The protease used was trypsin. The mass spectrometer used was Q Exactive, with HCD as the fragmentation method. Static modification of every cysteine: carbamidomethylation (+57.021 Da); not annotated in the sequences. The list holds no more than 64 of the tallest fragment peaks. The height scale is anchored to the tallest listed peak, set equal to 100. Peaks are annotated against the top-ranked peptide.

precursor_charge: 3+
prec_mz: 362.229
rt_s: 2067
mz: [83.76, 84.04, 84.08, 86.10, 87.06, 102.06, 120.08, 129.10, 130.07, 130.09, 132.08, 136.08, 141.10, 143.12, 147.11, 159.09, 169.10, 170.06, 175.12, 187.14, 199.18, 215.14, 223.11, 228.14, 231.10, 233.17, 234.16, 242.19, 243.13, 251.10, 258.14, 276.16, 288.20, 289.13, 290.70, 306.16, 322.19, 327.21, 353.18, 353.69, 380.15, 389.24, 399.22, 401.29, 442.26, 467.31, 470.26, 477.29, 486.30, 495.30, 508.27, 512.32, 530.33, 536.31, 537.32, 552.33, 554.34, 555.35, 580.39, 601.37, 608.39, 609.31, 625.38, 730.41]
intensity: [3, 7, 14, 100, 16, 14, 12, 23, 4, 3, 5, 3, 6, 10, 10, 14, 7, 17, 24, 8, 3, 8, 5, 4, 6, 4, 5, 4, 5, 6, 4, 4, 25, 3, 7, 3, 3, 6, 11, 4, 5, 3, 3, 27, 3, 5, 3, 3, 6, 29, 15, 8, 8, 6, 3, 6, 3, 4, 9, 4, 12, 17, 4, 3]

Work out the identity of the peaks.
175.12: y(1)
288.20: y(2)
401.29: y(3)
530.33: y(4)
601.37: y(5)
730.41: y(6)
486.30: y(8)^2
242.19: b(2)
555.35: b(5)
512.32: y(4)-H2O
477.29: y(8)-H2O^2
442.26: internal KLEA
84.04: immonium E-H2O
84.08: immonium K-NH3
86.10: immonium L/I
102.06: immonium E

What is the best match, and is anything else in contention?
LKLEAELLR
Confidence: very strong

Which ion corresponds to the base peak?
It is immonium L/I at m/z 86.10: the immonium ion of leucine or isoleucine.

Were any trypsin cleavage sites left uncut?
Missed after K2; count 1.

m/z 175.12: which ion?
What appears at m/z 175.12 is y(1), namely the last residue (R), charge 1+.

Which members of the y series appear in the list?
y1, y2, y3, y4, y5, y6 and y8.